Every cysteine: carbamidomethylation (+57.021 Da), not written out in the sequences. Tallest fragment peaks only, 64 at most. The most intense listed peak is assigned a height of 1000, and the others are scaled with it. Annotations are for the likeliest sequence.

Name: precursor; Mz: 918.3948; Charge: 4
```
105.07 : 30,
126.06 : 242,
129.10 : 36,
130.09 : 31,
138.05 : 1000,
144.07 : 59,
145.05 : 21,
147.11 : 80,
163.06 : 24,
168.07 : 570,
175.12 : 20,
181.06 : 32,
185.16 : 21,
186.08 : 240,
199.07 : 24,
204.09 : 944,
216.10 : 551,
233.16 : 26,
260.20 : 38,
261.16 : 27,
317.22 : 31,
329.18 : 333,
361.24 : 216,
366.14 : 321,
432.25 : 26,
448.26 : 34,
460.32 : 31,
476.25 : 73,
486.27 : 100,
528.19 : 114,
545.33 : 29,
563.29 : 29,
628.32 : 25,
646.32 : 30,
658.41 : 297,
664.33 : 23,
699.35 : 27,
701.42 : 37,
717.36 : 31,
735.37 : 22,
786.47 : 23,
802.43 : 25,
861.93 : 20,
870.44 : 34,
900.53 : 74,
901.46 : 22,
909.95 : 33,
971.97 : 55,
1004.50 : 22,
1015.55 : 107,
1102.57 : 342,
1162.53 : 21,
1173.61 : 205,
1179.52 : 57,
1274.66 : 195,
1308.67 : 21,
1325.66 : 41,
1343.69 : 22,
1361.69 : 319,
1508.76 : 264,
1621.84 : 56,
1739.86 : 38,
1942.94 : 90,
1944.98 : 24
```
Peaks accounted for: 129.10 y_1-H2O, 130.09 y_1-NH3, 138.05 oxonium HexNAc fragment, 144.07 oxonium HexNAc fragment, 147.11 y_1, 168.07 oxonium HexNAc-2H2O, 185.16 a_2, 186.08 oxonium HexNAc-H2O, 204.09 oxonium HexNAc, 317.22 y_3, 366.14 oxonium HexHexNAc, 432.25 y_4, 528.19 oxonium Hex2HexNAc, 545.33 y_5, 701.42 y_7, 870.44 Y0²⁺, 971.97 Y1²⁺, 1739.86 Y0, 1942.94 Y1
Sequences that fit:
* VISNNCTSYGVLDIGK, glycosylated (about 1931 Da of glycan, composition uncertain) (90%)
Observed mass: 3669.550 Da

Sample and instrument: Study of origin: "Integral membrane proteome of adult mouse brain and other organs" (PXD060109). The biological material was derived from Mus musculus. Experimental condition: genotype: wild type; material: lung; extract: integral membrane fraction (carbonate-extracted); time: adult. The protein sample was treated with trypsin for digestion.